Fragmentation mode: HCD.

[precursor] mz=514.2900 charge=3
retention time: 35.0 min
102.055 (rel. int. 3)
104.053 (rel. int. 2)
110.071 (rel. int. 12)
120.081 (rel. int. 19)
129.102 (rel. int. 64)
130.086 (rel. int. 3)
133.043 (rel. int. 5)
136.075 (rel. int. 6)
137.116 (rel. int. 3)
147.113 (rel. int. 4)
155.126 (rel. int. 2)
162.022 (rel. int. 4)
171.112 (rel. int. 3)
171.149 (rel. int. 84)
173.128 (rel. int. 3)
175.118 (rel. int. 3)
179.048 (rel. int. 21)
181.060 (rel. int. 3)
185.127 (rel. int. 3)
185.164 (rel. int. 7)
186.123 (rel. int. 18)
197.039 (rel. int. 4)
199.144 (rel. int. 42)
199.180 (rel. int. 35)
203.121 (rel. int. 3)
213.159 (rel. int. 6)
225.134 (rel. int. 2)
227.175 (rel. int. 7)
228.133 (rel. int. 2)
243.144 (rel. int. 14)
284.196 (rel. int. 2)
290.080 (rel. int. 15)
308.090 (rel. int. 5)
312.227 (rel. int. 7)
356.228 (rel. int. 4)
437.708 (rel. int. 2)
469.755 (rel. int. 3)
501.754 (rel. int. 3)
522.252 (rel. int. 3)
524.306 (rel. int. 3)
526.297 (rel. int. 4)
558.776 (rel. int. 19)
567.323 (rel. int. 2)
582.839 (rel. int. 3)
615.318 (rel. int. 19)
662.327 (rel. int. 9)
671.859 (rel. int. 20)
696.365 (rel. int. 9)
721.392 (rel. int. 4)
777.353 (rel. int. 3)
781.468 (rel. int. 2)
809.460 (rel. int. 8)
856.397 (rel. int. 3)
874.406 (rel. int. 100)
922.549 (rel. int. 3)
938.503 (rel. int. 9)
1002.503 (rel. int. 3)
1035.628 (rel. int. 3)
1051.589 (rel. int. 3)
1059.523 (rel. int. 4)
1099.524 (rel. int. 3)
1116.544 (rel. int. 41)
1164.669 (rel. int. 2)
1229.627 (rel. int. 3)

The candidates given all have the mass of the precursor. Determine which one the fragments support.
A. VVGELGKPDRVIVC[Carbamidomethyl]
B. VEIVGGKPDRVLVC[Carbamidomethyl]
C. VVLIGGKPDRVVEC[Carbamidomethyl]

C

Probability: 90%
Assignments: 102.055 [Imm-E], 133.043 [Imm-C(cam)], 171.112 [internal-IG], 171.149 [a_2], 179.048 [y_1], 185.164 [internal-VL-28], 186.123 [internal-GK], 199.144 [b_2], 199.180 [internal-LI-28], 213.159 [internal-VL], 227.175 [internal-LI], 228.133 [internal-IGG], 243.144 [internal-GGK], 284.196 [internal-LIG], 290.080 [y_2-18], 308.090 [y_2], 312.227 [b_3], 356.228 [internal-IGGK], 437.708 [y_7^2], 501.754 [y_8^2], 558.776 [y_10^2], 567.323 [internal-PDRVV], 615.318 [y_11^2], 662.327 [y_5], 671.859 [y_12^2], 696.365 [internal-PDRVVE], 721.392 [y_13^2], 777.353 [y_6], 856.397 [y_7-18], 874.406 [y_7], 1002.503 [y_8], 1035.628 [b_10], 1059.523 [y_9], 1099.524 [y_10-17], 1116.544 [y_10], 1229.627 [y_11]